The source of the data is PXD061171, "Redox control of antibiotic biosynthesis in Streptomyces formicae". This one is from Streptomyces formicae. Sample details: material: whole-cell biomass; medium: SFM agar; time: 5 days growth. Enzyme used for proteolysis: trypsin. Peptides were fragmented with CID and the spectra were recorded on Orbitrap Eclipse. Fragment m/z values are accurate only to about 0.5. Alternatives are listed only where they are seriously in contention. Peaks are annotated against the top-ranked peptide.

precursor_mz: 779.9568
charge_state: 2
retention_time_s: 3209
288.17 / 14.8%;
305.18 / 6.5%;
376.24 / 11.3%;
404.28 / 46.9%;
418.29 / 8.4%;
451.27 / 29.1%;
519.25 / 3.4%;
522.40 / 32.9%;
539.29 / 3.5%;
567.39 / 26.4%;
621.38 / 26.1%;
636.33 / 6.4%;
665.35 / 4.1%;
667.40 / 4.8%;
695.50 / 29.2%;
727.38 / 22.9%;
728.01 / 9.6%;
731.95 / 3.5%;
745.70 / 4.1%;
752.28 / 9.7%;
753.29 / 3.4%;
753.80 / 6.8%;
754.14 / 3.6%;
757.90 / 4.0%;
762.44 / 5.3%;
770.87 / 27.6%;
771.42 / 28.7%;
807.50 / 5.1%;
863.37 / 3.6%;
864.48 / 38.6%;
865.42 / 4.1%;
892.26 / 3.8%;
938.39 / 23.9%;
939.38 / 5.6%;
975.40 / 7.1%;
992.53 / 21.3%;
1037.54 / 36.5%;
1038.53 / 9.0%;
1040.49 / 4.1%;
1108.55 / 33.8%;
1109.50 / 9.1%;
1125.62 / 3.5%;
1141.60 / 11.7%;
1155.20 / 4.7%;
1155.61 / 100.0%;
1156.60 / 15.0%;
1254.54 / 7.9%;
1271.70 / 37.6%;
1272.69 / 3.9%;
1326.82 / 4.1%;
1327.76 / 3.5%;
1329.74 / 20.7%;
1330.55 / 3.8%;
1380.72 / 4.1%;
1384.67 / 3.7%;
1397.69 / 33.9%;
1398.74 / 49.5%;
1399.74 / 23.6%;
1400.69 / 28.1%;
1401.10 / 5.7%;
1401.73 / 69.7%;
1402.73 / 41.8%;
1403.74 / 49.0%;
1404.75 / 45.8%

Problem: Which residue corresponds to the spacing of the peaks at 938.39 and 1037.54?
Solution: Gap: 99.15 | Match: valine (V) | Residue mass: 99.07

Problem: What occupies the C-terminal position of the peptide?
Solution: K = lysine.

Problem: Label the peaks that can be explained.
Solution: y1 at 451.27, y2 at 522.40, y3 at 621.38, y5 at 807.50, y6 at 864.48, y7 at 992.53, y8 at 1155.61, b1 at 404.28, b2 at 567.39, b3 at 695.50, b4 at 752.28, b6 at 938.39, b7 at 1037.54, b8 at 1108.55, a1 at 376.24, a2 at 539.29, a3 at 667.40, p-H2O 2+ at 770.87, b4 isotope at 753.29, y6 isotope at 865.42, b6 isotope at 939.38, b7 isotope at 1038.53, b8 isotope at 1109.50, y8 isotope at 1156.60

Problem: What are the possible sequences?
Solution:
  [TMTpro]-VYQGGEVAK[TMTpro] - 0.99

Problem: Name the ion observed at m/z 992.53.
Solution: mz=992.53; ion=y7; description=the last 7 residues (QGGEVAK), charge 1+

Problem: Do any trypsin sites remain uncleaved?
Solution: Count: 0.